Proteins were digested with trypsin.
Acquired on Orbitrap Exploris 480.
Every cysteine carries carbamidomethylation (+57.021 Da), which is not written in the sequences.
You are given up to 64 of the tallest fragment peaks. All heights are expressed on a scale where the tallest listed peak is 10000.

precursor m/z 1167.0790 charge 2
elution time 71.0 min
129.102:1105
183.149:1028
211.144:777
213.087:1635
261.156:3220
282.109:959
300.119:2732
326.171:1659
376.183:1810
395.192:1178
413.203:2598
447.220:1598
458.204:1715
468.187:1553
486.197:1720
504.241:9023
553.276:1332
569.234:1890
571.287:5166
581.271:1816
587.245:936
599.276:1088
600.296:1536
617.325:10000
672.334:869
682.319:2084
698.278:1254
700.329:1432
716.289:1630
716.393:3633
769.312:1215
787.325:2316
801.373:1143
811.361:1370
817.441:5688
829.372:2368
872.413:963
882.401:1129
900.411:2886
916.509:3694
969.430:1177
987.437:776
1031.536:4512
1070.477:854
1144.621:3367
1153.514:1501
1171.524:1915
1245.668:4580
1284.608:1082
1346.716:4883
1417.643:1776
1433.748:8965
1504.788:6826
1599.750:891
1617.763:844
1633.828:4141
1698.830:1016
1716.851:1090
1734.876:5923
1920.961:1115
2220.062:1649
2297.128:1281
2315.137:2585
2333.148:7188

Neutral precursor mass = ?
First m/z − 1.00728, then × 2: 2332.143 Da.

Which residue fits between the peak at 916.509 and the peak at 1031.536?
Taking the difference yields 115.027, in agreement with aspartate (D), residue mass 115.027.

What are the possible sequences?
LPDSWTEASTTLDVTVLGADNK
Conf.: 99%

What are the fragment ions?
ion	m/z
y1-18	129.102
a2	183.149
b2	211.144
int. PD	213.087
y2	261.156
int. PDS-18	282.109
int. PDS	300.119
b3	326.171
y3	376.183
b4-18	395.192
b4	413.203
y4	447.220
int. PDSW	486.197
y5	504.241
b5-18	581.271
int. PDSWT	587.245
y6-17	600.296
y6	617.325
a6	672.334
b6-18	682.319
b6	700.329
int. PDSWTE	716.289
y7	716.393
a7	801.373
b7-18	811.361
y8	817.441
b7	829.372
a8	872.413
b8-18	882.401
b8	900.411
y9	916.509
b9-18	969.430
b9	987.437
y10	1031.536
b10-18	1070.477
y11	1144.621
b11-18	1171.524
y12	1245.668
b12-18	1284.608
y13	1346.716
b13	1417.643
y14	1433.748
y15	1504.788
b15-18	1599.750
b15	1617.763
y16	1633.828
b16-18	1698.830
y17	1734.876
y18	1920.961
y21	2220.062
parent	2333.148

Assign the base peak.
Ion y6 is the peak at m/z 617.325: the last 6 residues (LGADNK), charge 1+.

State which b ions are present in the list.
b2, b3, b4, b6, b7, b8, b9, b13 and b15.

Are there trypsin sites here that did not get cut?
There are none.